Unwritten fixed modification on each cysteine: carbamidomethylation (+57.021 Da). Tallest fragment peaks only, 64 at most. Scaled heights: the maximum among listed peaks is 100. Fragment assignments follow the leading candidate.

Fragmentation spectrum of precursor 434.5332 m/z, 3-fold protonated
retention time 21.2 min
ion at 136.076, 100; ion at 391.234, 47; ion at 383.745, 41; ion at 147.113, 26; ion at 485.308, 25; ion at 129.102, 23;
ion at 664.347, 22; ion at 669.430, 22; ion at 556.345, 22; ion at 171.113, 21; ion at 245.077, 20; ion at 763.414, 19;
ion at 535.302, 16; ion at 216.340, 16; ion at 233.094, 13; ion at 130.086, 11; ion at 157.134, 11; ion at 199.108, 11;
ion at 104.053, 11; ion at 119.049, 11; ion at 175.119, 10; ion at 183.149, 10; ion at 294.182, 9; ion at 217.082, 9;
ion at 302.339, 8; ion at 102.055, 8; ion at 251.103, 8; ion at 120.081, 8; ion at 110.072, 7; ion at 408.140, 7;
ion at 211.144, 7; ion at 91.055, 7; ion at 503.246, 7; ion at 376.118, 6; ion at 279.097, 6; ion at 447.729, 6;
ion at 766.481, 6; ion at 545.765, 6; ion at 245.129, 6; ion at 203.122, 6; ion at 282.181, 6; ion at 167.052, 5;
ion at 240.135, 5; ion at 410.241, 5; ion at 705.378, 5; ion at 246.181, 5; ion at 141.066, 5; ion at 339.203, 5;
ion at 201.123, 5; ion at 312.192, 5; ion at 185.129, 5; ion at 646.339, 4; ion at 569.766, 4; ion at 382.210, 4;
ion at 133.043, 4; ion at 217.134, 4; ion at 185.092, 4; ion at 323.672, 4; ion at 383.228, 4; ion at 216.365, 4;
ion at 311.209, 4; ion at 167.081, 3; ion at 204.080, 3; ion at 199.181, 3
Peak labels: [(147.11, "y1"), (535.30, "y4"), (664.35, "y5"), (763.41, "y6"), (382.21, "y6(2+)"), (447.73, "y7(2+)"), (569.77, "y9(2+)"), (279.10, "b2"), (408.14, "b3"), (129.10, "y1-H2O"), (130.09, "y1-NH3"), (646.34, "y5-H2O"), (323.67, "y5-H2O(2+)"), (503.25, "y8-H2O(2+)"), (251.10, "a2"), (376.12, "DEM internal"), (102.06, "immonium E"), (104.05, "immonium M"), (136.08, "immonium Y")]
Call: YDEMVETMRK
How sure: very strong
Modified residues: none
Error: -1.1 ppm
Explained intensity: 40%
Bond coverage: 7 of 9
Protein: 14-3-3 protein (QR46_1908, A0A132NVK0)
Taxon: Giardia duodenalis
Likely co-fragmented peptide: TPLAPAAVK (2+, m/z 434.27): b2 199.11, y2 246.18, b3 312.19, b4 383.23, y5 485.31, y6 556.35, y7 669.43, y8 766.48

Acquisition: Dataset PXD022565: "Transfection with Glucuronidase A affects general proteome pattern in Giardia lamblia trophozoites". Taxonomy: Giardia duodenalis assemblage B. Sample details: strain: WBC6; material: trophozoites; genotype: wild type (untransfected); medium: modified TYI-S-33. The protease here was trypsin. Run on Q Exactive HF, fragmented with HCD.